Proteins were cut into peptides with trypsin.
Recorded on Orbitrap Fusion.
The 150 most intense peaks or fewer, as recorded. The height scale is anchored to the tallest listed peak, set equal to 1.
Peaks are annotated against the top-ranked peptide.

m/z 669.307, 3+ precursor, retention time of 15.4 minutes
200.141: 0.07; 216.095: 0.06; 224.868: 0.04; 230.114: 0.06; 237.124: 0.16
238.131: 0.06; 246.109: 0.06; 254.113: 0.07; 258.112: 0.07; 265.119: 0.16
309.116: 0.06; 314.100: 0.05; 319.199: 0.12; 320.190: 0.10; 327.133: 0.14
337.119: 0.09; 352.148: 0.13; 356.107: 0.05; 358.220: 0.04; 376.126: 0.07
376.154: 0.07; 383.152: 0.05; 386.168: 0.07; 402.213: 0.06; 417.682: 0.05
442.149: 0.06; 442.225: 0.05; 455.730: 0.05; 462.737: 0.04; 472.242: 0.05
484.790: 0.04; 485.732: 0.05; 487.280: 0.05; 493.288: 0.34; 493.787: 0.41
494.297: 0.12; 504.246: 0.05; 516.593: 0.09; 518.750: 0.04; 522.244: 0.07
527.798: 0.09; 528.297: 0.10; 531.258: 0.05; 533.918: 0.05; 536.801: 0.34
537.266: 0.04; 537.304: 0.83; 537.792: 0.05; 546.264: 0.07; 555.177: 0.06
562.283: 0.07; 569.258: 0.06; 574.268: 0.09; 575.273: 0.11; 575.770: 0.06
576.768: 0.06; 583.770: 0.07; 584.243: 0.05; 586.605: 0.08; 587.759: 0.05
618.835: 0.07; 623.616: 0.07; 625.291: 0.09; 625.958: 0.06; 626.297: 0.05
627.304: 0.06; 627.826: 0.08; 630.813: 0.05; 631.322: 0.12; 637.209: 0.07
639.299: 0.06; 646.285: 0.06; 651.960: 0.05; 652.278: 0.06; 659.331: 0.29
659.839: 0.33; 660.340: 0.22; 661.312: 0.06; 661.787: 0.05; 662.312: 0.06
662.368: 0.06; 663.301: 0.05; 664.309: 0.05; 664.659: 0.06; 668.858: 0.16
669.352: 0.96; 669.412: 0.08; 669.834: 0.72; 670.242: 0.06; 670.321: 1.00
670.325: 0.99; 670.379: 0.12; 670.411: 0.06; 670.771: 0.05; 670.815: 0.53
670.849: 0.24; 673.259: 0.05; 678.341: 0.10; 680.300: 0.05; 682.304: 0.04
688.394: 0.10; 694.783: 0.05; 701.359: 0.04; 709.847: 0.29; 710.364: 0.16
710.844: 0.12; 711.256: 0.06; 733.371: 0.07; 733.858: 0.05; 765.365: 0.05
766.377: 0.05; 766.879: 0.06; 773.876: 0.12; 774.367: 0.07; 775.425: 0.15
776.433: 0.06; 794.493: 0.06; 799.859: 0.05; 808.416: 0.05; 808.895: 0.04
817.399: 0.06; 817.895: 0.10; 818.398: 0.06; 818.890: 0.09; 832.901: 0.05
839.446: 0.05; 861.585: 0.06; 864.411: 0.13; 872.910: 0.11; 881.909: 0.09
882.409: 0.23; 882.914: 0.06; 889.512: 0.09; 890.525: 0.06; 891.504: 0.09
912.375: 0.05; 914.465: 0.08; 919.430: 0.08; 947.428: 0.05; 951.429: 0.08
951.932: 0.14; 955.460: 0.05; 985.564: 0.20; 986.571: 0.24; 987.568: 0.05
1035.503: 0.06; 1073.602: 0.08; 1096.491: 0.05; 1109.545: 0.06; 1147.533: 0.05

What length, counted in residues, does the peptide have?
Length: 19 residues.

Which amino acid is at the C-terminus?
K, that is, lysine.

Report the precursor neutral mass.
The neutral mass is 2004.899 Da, from (m/z − 1.00728) × 3.

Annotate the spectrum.
a2 216.095
y3 319.199
b3-NH3 356.107
b4-H2O 442.149
y10-NH3²⁺ 522.244
y11²⁺ 574.268
y12²⁺ 630.813
y13²⁺ 659.331
y6 662.368
parent-H2O³⁺ 663.301
y14²⁺ 709.847
y15-NH3²⁺ 765.365
y15²⁺ 773.876
y16²⁺ 817.399
y16²⁺ iso1 817.895
y16²⁺ iso2 818.398
y17-H2O²⁺ 872.910
y17²⁺ 881.909
y11 1147.533

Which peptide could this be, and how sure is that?
* NEESQTGLSM(ox)GGHTEITAK (secure)
Further peaks fit a co-eluting peptide: TYSPISGQEVKK/2 at m/z 668.86, with b2 265.119, b3 352.148, b5 562.283, y6 688.394, y7 775.425, y9 985.564